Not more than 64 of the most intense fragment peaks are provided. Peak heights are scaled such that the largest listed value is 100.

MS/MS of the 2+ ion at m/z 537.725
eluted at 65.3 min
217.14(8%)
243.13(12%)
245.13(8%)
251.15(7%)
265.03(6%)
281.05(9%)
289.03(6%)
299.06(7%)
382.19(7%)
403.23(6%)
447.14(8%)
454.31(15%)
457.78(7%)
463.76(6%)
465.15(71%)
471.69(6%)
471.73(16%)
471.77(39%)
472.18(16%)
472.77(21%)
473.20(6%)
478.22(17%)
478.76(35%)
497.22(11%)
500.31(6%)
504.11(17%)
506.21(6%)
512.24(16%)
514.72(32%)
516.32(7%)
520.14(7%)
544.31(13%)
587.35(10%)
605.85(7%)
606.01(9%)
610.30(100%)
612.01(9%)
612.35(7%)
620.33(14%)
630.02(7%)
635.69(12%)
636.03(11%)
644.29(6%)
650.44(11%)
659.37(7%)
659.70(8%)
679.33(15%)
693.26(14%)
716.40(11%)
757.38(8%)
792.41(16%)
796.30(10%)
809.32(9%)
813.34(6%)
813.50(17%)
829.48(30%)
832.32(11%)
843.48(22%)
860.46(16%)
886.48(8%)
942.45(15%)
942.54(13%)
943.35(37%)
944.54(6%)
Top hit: LHMDSDDEI
Estimated confidence: 90%
Runners-up: none
Formula: C43H67N11O19S
Theoretical neutral mass: 1073.4335 Da
Explained intensity: 11%
Backbone bonds with an ion: 4 of 8
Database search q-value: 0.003
Organism: Homo sapiens
Peaks accounted for:
693.26 y(6)
251.15 b(2)
382.19 b(3)
497.22 b(4)
943.35 b(8)
472.18 b(8)²⁺
243.13 y(2)-H2O

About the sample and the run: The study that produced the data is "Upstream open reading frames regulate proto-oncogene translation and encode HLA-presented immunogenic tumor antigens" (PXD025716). Source species: Homo sapiens. Experimental condition: material: CD34-enriched hematopoietic progenitor cells from mobilized blood; clinical group: benign (no hematological malignancy); extract: HLA class I peptides (W6/32 immunoaffinity); method: nano-LC-MS/MS, Orbitrap Fusion Lumos, CID, positive. No protease was added before measurement. The technique used to fragment the peptides was CID.